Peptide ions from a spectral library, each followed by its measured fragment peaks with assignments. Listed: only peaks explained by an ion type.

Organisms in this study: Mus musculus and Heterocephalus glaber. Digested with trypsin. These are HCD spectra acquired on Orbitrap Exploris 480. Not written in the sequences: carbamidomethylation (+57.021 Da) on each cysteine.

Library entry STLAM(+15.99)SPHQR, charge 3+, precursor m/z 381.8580
{157.134, 18} = LA-28 internal,
{161.092, 43} = a2,
{171.077, 11} = b2-18,
{175.119, 22} = y1,
{185.093, 11} = SP internal,
{185.128, 14} = LA internal,
{189.088, 30} = b2,
{219.081, 16} = AM(+15.99) internal,
{269.149, 14} = y4^2,
{303.178, 26} = y2,
{303.658, 18} = y5-18^2,
{312.667, 14} = y5^2,
{354.183, 11} = y6-64^2,
{386.183, 36} = y6^2,
{389.701, 39} = y7-64^2,
{421.701, 69} = y7^2,
{440.237, 24} = y3,
{478.244, 12} = y8^2,
{537.290, 100} = y4,
{624.322, 98} = y5,
{707.360, 28} = y6-64,
{771.359, 33} = y6,
{778.400, 21} = y7-64,
{842.396, 15} = y7
Assignment confidence: 99%

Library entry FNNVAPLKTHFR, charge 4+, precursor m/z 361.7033
{110.071, 31} = Imm-H,
{120.081, 91} = Imm-F,
{169.098, 16} = AP internal,
{175.119, 53} = y1,
{229.092, 15} = NN internal,
{230.123, 15} = y3^2,
{242.187, 16} = LK internal,
{262.120, 76} = b2,
{300.183, 18} = y7^3,
{344.701, 27} = y5^2,
{376.164, 70} = b3,
{401.241, 21} = y6^2,
{449.768, 68} = y7^2,
{459.247, 72} = y3,
{475.229, 26} = b4,
{485.289, 24} = y8^2,
{560.289, 89} = y4,
{583.334, 29} = y10-17^2,
{688.390, 100} = y5,
{801.475, 60} = y6
Assignment confidence: 99%

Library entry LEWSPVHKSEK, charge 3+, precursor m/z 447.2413
{110.071, 20} = Imm-H,
{129.102, 42} = y1-18,
{130.087, 12} = y1-17,
{147.113, 24} = y1,
{159.092, 61} = Imm-W,
{169.134, 18} = PV-28 internal,
{197.129, 13} = PV internal,
{215.139, 100} = a2,
{243.134, 37} = b2,
{246.124, 15} = WS-28 internal,
{266.162, 20} = HK internal,
{274.119, 13} = WS internal,
{334.189, 11} = PVH internal,
{363.189, 25} = y3,
{403.730, 13} = y7-18^2,
{412.735, 77} = y7^2,
{456.249, 44} = y8^2,
{462.285, 12} = PVHK internal,
{491.281, 33} = y4,
{540.777, 18} = y9-17^2,
{549.310, 26} = PVHKS internal,
{604.807, 23} = y10-18^2,
{628.344, 60} = y5,
{678.359, 12} = PVHKSE internal,
{727.408, 16} = y6,
{824.464, 99} = y7,
{911.493, 51} = y8
Assignment confidence: 99%

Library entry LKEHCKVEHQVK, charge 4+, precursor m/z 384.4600
{110.071, 32} = Imm-H,
{129.102, 100} = y1-18,
{130.087, 25} = y1-17,
{147.113, 22} = y1,
{246.181, 8} = y2,
{249.098, 12} = EH-18 internal,
{266.126, 8} = HQ internal,
{267.109, 15} = EH internal,
{356.230, 8} = y3-18,
{357.214, 12} = y3-17,
{374.240, 7} = y3,
{388.871, 16} = y9^3,
{430.552, 6} = b10^3,
{434.258, 11} = y7^2,
{474.582, 31} = y11^3,
{511.298, 16} = y4,
{514.272, 12} = y8^2,
{555.235, 8} = KEHC internal,
{581.292, 9} = b9^2,
{582.801, 18} = y9^2,
{638.317, 11} = y10-18^2,
{638.818, 12} = y10-18^2 isotope,
{640.342, 15} = y5,
{647.325, 19} = y10^2,
{739.412, 19} = y6
Assignment confidence: 99%

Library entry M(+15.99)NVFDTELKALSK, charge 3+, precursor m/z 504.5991
{120.081, 83} = Imm-F,
{129.103, 93} = y1-18,
{130.087, 27} = y1-17,
{147.114, 36} = y1,
{198.087, 29} = b2-64,
{234.145, 58} = y2,
{235.108, 19} = FD-28 internal,
{245.061, 25} = b2-17,
{262.085, 67} = b2,
{263.103, 37} = FD internal,
{297.154, 24} = b3-64,
{346.127, 20} = DTE internal,
{347.229, 31} = y3,
{361.154, 45} = b3,
{418.266, 64} = y4,
{445.271, 65} = y8^2,
{483.265, 27} = parent-64^3,
{493.782, 16} = y9-18^2,
{494.282, 18} = y9-18^2 isotope,
{502.785, 73} = y9^2,
{546.364, 54} = y5,
{567.317, 28} = y10-18^2,
{576.320, 100} = y10^2,
{788.488, 30} = y7,
{889.542, 32} = y8,
{1004.562, 58} = y9,
{1151.627, 18} = y10
Assignment confidence: 99%